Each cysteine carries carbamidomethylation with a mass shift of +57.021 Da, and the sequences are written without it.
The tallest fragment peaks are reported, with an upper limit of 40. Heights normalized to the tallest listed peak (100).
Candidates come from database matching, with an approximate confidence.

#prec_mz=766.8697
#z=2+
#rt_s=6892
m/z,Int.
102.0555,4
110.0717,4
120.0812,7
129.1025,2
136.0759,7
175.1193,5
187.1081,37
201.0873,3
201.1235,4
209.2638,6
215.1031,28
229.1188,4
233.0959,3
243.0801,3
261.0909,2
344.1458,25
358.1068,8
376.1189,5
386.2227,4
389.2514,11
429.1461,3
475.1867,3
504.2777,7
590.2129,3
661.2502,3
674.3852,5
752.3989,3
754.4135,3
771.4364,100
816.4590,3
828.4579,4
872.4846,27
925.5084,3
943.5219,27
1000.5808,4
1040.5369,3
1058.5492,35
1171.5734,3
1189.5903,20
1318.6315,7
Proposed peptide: N[Deamidated]VEMDATPGIDLTR (confidence 0.99)
PTMs: deamidation on N1
Chemical formula: C63H105N17O25S
Monoisotopic mass: 1531.7188 Da
Error: +3.9 ppm
Cleavages seen: 10 of 13
Protein: Keratin, type I cytoskeletal 13 (KRT13, P13646)
Protein positions: 259-272
Species: Homo sapiens
Residues the ladder does not order: N1-V2, G9-I10, L12-T13
Peak assignments:
102.0555 immonium E
175.1193 y1
187.1081 a2
201.1235 int. VE-CO
215.1031 b2
229.1188 int. VE
233.0959 int. EM-CO
243.0801 int. EM-H2O
261.0909 int. EM
344.1458 b3
358.1068 int. EMD-H2O
376.1189 int. EMD
386.2227 y7++
389.2514 y3
475.1867 b4
504.2777 y4
590.2129 b5
661.2502 b6
674.3852 y6
754.4135 y7-NH3
771.4364 y7
872.4846 y8
925.5084 y9-H2O
943.5219 y9
1040.5369 y10-H2O
1058.5492 y10
1171.5734 y11-H2O
1189.5903 y11
1318.6315 y12

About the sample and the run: Origin (species): Homo sapiens. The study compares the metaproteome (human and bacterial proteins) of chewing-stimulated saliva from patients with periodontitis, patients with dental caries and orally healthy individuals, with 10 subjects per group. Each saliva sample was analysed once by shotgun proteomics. Experimental condition: material: stimulated saliva; extract: LysC and trypsin digest; method: nano-LC C18 reversed phase, Q Exactive HF, top12 DDA HCD. Fragmentation | HCD.